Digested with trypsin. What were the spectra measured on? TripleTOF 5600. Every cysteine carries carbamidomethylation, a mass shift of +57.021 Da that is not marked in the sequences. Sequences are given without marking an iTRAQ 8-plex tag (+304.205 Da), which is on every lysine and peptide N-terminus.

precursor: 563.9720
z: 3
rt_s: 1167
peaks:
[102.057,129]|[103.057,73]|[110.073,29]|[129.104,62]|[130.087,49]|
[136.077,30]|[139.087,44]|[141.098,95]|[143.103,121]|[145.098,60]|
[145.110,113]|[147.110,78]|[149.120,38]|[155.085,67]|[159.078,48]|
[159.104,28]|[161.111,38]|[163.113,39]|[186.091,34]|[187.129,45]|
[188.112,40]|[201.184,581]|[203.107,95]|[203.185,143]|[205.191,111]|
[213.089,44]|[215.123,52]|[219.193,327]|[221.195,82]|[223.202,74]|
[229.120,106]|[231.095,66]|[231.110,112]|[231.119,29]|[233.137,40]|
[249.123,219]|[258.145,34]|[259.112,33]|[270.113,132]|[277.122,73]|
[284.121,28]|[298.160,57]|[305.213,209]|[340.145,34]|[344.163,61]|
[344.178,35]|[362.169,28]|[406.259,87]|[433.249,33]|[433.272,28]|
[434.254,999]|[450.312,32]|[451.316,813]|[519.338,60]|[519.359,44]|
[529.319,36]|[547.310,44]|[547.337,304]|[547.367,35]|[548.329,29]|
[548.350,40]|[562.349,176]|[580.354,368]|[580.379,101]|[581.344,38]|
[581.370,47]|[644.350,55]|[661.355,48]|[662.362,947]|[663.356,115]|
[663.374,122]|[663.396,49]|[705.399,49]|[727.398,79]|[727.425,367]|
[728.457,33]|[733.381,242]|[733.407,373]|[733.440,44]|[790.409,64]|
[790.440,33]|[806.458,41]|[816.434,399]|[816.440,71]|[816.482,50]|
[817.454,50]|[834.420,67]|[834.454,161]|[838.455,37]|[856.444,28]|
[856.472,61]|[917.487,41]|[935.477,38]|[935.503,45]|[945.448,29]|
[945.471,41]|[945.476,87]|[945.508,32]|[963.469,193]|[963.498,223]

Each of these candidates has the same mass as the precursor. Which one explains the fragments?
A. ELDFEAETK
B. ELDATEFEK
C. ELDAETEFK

B. b and y ions matched: 4 for A, 10 for B and 7 for C.

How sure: 99%
Explained peaks: {"b1": 434.254, "b3": 662.362, "y1": 451.316, "b4": 733.407, "y2": 580.354, "y3": 727.425, "b2": 547.337, "b6": 963.498, "cleaved tag": 305.213, "y2-H2O": 562.349, "b5": 834.454, "a1": 406.259, "b6-H2O": 945.476, "b5-H2O": 816.440, "internal TE": 231.095, "y4": 856.472, "a2": 519.338, "b3-H2O": 644.350, "a5": 806.458, "y4-H2O": 838.455, "b2-H2O": 529.319}